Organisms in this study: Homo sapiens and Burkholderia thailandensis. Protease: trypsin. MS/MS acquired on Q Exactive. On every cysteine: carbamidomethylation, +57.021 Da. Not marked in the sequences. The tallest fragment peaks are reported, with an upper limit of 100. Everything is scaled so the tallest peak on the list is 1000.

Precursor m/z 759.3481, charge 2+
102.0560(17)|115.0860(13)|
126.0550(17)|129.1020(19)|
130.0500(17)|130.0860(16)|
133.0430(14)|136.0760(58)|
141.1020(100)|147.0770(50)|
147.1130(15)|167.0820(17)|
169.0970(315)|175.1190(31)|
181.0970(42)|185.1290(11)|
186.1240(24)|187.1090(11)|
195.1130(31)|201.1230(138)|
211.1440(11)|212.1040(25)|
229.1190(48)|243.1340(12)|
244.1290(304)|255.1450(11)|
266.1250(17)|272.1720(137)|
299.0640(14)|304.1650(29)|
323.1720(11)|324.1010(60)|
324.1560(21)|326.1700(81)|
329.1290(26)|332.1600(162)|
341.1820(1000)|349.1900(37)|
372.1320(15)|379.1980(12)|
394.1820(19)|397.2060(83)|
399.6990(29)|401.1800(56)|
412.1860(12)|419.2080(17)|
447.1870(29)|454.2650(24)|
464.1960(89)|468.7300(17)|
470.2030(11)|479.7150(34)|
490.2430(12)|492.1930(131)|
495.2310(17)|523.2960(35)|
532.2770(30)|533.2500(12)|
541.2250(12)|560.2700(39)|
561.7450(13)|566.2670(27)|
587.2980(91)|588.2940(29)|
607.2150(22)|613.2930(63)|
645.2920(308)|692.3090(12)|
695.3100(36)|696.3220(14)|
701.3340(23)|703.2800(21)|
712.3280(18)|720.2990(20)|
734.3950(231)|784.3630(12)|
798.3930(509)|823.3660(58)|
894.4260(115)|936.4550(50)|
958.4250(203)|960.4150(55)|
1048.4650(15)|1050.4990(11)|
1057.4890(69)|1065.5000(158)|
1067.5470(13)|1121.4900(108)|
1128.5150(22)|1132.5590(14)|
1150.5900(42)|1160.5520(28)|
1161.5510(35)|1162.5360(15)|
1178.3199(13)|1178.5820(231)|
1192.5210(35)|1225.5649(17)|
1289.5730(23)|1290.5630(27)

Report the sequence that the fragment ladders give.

The precursor at m/z 759.3481 with charge 2+ has a neutral mass of 1516.682 Da.

y series, read from the C-terminus, beginning at water plus a proton (19.018):
y1 175.1190: +156.1012 = R
y2 272.1720: +97.0530 = P
y3 419.2080: +147.0360 = M(+15.99)
y4 490.2430: +71.0350 = A
y5 587.2980: +97.0550 = P
y6 701.3340: +114.0360 = N
y7 798.3930: +97.0590 = P
y8 958.4250: +160.0320 = C(+57.02)
y9 1121.4900: +163.0650 = Y
y10 1192.5210: +71.0310 = A
y11 1289.5730: +97.0520 = P
Taking the last y ion from MH+ leaves 228.12 = possibly D + L/I, or E + V (order not shown)

b series | from N-terminus | start H+ (1.007):
b2 229.1190: +228.1117 = possibly D + L/I, or E + V, or M + P (order not shown)
b3 326.1700: +97.0510 = P
b4 397.2060: +71.0360 = A
b5 560.2700: +163.0640 = Y
b6 720.2990: +160.0290 = C(+57.02)

These singly charged ions give only part of the sequence: [gap 228.1117]PAYCPNPAM(ox)PR.

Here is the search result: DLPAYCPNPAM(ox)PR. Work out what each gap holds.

DL accounts for the 228.1117 gap (calc. 228.111).
Whole peptide: calculated 1516.680 Da, measured 1516.682.

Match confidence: 99%
Fragment ions: Imm-C(cam) (133.0430), Imm-Y (136.0760), y1 (175.1190), a2 (201.1230), b2 (229.1190), y2-NH3 (255.1450), y2 (272.1720), b3 (326.1700), PAY internal (332.1600), CPN internal (372.1320), b4-H2O (379.1980), b4 (397.2060), y7^2 (399.6990), y3 (419.2080), y8^2 (479.7150), y4 (490.2430), PAYC internal (492.1930), y5-CH4SO (523.2960), a5 (532.2770), b5 (560.2700), y5 (587.2980), y11-CH4SO^2 (613.2930), y11^2 (645.2920), a6 (692.3090), y6 (701.3340), b6 (720.2990), y7-CH4SO (734.3950), y7 (798.3930), y8-CH4SO (894.4260), y8 (958.4250), y9-CH4SO (1057.4890), y9 (1121.4900), y10 (1192.5210), y11 (1289.5730)